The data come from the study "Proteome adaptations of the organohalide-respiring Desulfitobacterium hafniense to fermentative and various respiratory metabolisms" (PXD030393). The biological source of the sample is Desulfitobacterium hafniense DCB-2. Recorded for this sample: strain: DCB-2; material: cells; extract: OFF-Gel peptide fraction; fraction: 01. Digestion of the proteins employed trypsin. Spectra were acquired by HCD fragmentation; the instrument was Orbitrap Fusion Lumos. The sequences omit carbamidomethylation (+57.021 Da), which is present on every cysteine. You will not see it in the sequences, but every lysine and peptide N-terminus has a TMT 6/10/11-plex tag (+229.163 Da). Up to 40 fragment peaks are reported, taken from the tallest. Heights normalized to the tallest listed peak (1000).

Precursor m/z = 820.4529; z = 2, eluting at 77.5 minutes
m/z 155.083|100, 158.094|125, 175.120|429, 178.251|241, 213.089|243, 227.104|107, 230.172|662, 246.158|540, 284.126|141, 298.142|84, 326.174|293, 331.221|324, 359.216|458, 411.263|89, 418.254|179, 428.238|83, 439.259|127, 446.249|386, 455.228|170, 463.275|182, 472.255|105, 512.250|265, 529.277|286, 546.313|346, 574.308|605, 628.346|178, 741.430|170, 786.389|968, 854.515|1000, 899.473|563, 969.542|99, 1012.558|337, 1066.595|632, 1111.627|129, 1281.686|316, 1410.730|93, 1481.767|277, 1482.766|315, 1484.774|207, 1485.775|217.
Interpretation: ESQPDLIVGPEAR (high, 99%)
Molecular formula: C68[13C]4H119N18[15N]O24
Monoisotopic mass: 1638.8780 Da
Mass error: +8.1 ppm
Share of listed intensity explained: 87%
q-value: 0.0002
Protein match: Adenine phosphoribosyltransferase (apt, B8FQU0)
Position in protein: 46-58
Taxon: Desulfitobacterium hafniense
Observed mass: 1638.891 Da
Interpreted peaks: 155.08 (int. GP), 158.09 (y(1)-17), 175.12 (y(1)), 213.09 (int. PD), 227.10 (int. PE), 230.17 (tag ion), 246.16 (y(2)), 284.13 (int. GPE), 298.14 (int. PEA), 326.17 (int. PDL), 331.22 (a(1)), 359.22 (b(1)), 418.25 (a(2)), 428.24 (b(2)-18), 439.26 (int. PDLI), 446.25 (b(2)), 455.23 (y(4)-17), 472.26 (y(4)), 512.25 (y(5)-17), 529.28 (y(5)), 546.31 (a(3)), 574.31 (b(3)), 628.35 (y(6)), 741.43 (y(7)), 786.39 (b(5)), 854.52 (y(8)), 899.47 (b(6)), 969.54 (y(9)), 1012.56 (b(7)), 1066.60 (y(10)), 1111.63 (b(8)), 1281.69 (y(12))